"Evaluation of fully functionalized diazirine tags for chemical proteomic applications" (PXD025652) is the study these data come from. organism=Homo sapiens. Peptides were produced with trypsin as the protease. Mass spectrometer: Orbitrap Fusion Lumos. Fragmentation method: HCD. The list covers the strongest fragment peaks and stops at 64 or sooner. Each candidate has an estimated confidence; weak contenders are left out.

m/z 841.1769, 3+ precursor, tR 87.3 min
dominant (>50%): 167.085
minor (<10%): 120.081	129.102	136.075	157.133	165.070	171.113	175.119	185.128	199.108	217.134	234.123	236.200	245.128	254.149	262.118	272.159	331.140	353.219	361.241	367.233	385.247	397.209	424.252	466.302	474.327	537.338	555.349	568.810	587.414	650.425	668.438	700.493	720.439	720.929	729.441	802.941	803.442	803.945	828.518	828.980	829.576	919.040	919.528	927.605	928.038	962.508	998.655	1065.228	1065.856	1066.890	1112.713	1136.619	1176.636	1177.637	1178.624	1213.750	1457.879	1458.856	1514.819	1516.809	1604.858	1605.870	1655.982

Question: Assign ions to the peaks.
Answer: 361.241 [y3 +TLK], 474.327 [y4 +L], 587.414 [y5 +L], 700.493 [y6 +L], 998.655 [y9 +AVQ], 1112.713 [y10 +N], 1213.750 [y11 +T], 1457.879 [y13 +PF], 729.441 [y13(2+)], 1655.982 [y15 +PT], 185.128 [b2 +AL], 272.159 [b3 +S], 385.247 [b4 +L], 555.349 [b6 +LG], 668.438 [b7 +L], 129.102 [y1-18], 720.439 [y13-18(2+)], 720.929 [y13-17(2+)], 919.040 [y17-17(2+)], 254.149 [b3-18], 367.233 [b4-18], 537.338 [b6-18], 650.425 [b7-18], 157.133 [a2], 397.209 [internal PTPT], 120.081 [immonium F]

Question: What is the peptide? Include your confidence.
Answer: ALSLLGLPTPTPFTNAVQLLLTLK 0.90

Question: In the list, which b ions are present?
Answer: b2, b3, b4, b6 and b7.

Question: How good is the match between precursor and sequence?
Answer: The deviation from the calculated m/z of 841.1716 is +6.3 ppm.